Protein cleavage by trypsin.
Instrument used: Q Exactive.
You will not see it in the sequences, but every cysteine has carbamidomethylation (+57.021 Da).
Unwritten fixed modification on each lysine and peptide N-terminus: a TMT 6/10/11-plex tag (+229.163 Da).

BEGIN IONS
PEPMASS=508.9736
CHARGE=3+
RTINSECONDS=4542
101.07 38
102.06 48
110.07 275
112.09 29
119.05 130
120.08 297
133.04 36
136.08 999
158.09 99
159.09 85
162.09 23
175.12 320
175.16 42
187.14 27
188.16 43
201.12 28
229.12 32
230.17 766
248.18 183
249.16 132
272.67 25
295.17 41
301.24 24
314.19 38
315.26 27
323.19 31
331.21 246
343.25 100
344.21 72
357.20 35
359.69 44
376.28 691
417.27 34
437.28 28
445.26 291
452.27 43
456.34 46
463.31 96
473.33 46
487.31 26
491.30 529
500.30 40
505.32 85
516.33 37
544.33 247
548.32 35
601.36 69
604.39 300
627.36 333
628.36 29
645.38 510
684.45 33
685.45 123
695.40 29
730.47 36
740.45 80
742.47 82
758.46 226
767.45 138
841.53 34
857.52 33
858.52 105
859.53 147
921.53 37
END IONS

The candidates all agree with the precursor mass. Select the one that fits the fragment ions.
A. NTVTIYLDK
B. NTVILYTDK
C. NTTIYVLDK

A.

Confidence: 99%
Ion assignments: y1 (376.28), y2 (491.30), y3 (604.39), y4 (767.45), b1 (344.21), b2 (445.26), b3 (544.33), b4 (645.38), b5 (758.46), b6 (921.53), b4-18 (627.36), b5-18 (740.45), a2 (417.27), a3 (516.33), a5 (730.47), internal TV (201.12), internal LD (229.12), Y immonium (136.08), cleaved tag (230.17)